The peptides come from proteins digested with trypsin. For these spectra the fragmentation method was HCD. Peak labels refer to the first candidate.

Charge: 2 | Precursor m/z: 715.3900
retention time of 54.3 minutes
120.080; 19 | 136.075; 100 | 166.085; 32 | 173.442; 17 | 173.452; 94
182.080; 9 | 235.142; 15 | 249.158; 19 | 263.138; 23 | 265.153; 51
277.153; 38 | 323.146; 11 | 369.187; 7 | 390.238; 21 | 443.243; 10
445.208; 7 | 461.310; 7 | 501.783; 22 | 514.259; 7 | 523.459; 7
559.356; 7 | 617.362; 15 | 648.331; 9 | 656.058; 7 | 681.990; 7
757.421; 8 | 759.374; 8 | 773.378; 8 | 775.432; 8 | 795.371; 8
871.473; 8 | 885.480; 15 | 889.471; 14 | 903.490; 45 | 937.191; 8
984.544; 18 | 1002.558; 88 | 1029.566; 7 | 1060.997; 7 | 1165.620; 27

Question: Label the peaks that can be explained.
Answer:
Imm-F: 120.080
Imm-Y: 136.075
y1: 166.085
VY-28 internal: 235.142
a2: 249.158
VY internal: 263.138
y2: 265.153
b2: 277.153
b3: 390.238
b5: 617.362
b7-18: 757.421
b7: 775.432
b8-18: 885.480
b8: 903.490
b9-18: 984.544
b9: 1002.558
b10: 1165.620

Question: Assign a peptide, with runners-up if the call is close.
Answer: LYLVQGTQVYVF (confidence 99%)